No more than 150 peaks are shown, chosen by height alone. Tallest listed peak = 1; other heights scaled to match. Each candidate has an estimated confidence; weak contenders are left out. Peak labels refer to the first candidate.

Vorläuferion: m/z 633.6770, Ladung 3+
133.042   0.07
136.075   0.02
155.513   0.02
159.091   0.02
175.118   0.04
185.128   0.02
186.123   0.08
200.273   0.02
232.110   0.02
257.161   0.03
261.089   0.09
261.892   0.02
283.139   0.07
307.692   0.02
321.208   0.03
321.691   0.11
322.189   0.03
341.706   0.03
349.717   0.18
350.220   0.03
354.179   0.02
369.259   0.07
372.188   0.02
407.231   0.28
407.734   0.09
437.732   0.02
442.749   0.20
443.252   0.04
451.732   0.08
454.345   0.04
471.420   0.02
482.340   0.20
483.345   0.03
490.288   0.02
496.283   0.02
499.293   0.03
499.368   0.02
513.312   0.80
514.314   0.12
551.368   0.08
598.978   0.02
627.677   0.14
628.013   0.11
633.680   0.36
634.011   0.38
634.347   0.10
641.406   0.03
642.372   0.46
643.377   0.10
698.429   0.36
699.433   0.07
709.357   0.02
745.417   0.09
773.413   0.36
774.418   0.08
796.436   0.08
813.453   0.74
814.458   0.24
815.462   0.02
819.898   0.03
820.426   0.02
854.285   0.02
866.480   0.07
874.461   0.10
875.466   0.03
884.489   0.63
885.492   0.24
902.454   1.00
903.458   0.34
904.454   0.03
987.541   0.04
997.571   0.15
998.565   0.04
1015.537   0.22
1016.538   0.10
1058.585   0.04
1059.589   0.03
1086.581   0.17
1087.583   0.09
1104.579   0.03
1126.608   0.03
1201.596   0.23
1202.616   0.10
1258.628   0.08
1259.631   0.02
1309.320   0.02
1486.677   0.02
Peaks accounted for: [(175.118, "y1"), (513.312, "y4"), (257.161, "y4++"), (641.406, "y5"), (321.208, "y5++"), (698.429, "y6"), (349.717, "y6++"), (813.453, "y7"), (407.231, "y7++"), (884.489, "y8"), (442.749, "y8++"), (997.571, "y9"), (499.293, "y9++"), (1126.608, "y10"), (709.357, "y12++"), (369.259, "b3"), (482.340, "b4"), (642.372, "b5"), (321.691, "b5++"), (773.413, "b6"), (902.454, "b7"), (451.732, "b7++"), (1015.537, "b8"), (1086.581, "b9"), (1201.596, "b10"), (1258.628, "b11"), (496.283, "y4-NH3"), (796.436, "y7-NH3"), (454.345, "a4"), (745.417, "a6"), (874.461, "a7"), (987.541, "a8"), (1058.585, "a9"), (627.677, "precursor-H2O+++"), (633.680, "precursor+++"), (185.128, "LA internal"), (186.123, "GK internal"), (261.089, "ME internal"), (372.188, "AN(+0.98)GK internal"), (133.042, "Imm-C(cam)"), (322.189, "b5++ 13C"), (350.220, "y6++ 13C"), (407.734, "y7++ 13C"), (443.252, "y8++ 13C"), (483.345, "b4 13C"), (514.314, "y4 13C"), (628.013, "precursor-H2O+++ 13C"), (634.011, "precursor+++ 13C"), (634.347, "precursor+++ 13C2"), (643.377, "b5 13C"), (699.433, "y6 13C"), (774.418, "b6 13C"), (814.458, "y7 13C"), (815.462, "y7 13C2"), (875.466, "a7 13C"), (885.492, "y8 13C"), (903.458, "b7 13C"), (904.454, "b7 13C2"), (1016.538, "b8 13C"), (1059.589, "a9 13C"), (1087.583, "b9 13C"), (1259.631, "b11 13C")]
Peptide call: RLVLC(+57.02)MELAN(+0.98)GKPQIR
Confidence: 0.99
Mods: carbamidomethylation on C5 and deamidation on N10
Molecular formula: C81H143N25O23S2
Theoretical neutral mass: 1898.0230 Da
Error: -7.3 ppm
Share of listed intensity explained: 93%
Bond coverage: 11 of 15
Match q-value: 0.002
Source protein: ADAMTS-like protein 2 (Adamtsl2, Q7TSK7)
Location: 823-838
Organism: Mus musculus

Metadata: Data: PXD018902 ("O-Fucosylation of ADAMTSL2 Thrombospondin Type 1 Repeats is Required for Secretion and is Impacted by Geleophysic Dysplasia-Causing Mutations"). Sampled organism(s): Mus musculus. Conditions of this sample: strain: HEK293T (expression host); material: purified recombinant ADAMTSL2-Myc-6xHis protein. Protease for the digest: trypsin. Which instrument and fragmentation? Q Exactive and HCD.